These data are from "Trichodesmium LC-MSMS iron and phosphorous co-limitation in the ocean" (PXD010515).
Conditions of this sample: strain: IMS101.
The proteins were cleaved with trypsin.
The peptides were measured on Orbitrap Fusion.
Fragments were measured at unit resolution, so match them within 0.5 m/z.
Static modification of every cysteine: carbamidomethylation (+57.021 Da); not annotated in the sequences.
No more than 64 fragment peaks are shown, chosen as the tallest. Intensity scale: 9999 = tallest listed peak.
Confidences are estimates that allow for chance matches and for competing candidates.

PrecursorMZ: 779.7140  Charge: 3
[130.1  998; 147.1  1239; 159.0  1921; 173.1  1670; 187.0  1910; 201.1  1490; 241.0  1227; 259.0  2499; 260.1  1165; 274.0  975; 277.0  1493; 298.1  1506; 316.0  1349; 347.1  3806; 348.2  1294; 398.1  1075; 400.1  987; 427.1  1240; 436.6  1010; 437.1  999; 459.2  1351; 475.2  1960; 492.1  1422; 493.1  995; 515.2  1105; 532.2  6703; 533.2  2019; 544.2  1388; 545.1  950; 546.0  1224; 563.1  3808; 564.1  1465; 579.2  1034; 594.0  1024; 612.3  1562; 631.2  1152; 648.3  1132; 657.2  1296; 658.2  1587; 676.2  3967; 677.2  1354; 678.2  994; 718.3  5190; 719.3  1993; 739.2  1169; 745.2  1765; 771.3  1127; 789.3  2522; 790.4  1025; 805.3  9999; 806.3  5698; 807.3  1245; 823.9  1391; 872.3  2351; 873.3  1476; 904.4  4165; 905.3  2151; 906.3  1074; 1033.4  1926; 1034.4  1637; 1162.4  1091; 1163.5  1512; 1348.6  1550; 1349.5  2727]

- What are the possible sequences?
  M(+15.99)ESQALLTVGEEEVSWGQSLK (0.99)

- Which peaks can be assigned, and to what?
  805.3  y7
532.2  y5
806.3  y7 iso1
718.3  y6
904.4  y8
676.2  b6
563.1  b5
347.1  y3
789.3  b7
259.0  b2-H2O
872.3  b8-H2O
905.3  y8 iso1
533.2  y5 iso1
719.3  y6 iso1
475.2  y4
1033.4  y9
159.0  immonium W
658.2  b6-H2O
1348.6  y12
277.0  b2
564.1  b5 iso1
492.1  b4
677.2  b6 iso1
147.1  y1
260.1  y2
648.3  a6
771.3  b7-H2O
1162.4  y10
579.2  b11-H2O(2+)
790.4  b7 iso1